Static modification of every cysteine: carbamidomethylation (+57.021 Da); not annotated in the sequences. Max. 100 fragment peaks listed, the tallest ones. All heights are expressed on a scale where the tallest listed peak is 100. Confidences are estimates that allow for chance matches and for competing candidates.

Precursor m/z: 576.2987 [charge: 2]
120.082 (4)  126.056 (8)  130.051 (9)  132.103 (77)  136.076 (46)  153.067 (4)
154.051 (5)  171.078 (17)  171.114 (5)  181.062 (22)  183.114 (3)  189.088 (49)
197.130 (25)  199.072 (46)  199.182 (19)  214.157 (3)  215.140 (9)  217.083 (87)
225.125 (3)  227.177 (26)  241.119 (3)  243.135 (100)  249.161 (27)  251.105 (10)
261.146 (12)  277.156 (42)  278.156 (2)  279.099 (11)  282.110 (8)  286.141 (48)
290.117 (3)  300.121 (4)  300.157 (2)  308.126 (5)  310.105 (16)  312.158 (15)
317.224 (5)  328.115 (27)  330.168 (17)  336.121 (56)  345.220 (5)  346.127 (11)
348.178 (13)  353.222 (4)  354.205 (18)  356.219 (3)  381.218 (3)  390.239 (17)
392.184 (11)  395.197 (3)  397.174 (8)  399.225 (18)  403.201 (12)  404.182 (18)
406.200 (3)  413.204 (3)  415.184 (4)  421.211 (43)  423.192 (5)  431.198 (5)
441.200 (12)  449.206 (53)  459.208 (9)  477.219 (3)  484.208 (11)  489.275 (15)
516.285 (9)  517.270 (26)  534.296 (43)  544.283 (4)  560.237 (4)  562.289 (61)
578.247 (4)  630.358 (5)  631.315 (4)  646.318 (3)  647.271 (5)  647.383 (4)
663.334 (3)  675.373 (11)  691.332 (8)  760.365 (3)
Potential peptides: {"LGDYLIESEL": 0.99}
Modified residues: none
Formula: C52H82N10O19
Calculated mass: 1150.5758 Da
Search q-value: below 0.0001
Measured neutral mass: 1150.583 Da
Order not shown by the fragments: L1-G2
Labelled peaks:
132.103,y1
261.146,y2
348.178,y3
477.219,y4
171.114,b2
286.141,b3
449.206,b4
562.289,b5
675.373,b6
243.135,y2-H2O
330.168,y3-H2O
459.208,y4-H2O
431.198,b4-H2O
544.283,b5-H2O
421.211,a4
534.296,a5
647.383,a6
328.115,internal ESE-H2O
336.121,internal GDY
346.127,internal ESE
356.219,internal LIE
390.239,internal YLI
392.184,internal DYL
136.076,Y immonium

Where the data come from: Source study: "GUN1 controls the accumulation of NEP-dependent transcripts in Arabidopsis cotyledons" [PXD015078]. Taxon: Arabidopsis thaliana. Recorded for this sample: strain: Col-0; genotype: wild type; material: seedlings (cotyledons); treatment: lincomycin; time: 6 days after sowing; extract: soluble protein fraction. Protease used: trypsin. Instrument | Q Exactive.